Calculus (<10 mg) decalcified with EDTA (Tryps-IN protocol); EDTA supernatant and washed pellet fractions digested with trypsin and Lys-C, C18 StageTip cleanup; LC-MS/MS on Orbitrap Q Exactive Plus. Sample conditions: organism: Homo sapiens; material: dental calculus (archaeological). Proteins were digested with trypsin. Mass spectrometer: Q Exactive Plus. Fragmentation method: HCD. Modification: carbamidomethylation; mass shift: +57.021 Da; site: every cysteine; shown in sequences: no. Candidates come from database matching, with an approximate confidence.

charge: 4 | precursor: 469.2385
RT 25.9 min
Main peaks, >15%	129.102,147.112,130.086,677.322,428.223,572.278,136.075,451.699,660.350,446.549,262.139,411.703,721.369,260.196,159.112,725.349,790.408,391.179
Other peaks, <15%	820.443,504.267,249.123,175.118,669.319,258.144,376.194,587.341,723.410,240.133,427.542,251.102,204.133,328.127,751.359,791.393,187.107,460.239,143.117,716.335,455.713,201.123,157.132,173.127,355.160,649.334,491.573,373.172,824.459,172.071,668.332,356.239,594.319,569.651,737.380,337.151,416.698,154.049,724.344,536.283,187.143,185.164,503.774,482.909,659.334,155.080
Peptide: RVGDSRPYPDHGYVQK, 90%
PTMs: none
Chemical formula: C82H124N26O25
Calculated monoisotopic mass: 1872.9231 Da
Error: +1.0 ppm
Cleavages seen: 5 of 15
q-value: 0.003
Precursor neutral mass: 1872.925 Da
Residues whose order the peaks leave open: R1-D4, S5-D10, Y13-Q15
Identified fragments: 129.10 -> y1-H2O | 147.11 -> y1 | 130.09 -> y1-NH3 | 428.22 -> b4 | 572.28 -> b10²⁺ | 136.08 -> Imm-Y | 446.55 -> b12³⁺ | 249.12 -> b5-H2O²⁺ | 669.32 -> b12²⁺ | 258.14 -> y2-NH3 | 376.19 -> b7-NH3²⁺ | 427.54 -> b11³⁺ | 594.32 -> y5 | 482.91 -> y12³⁺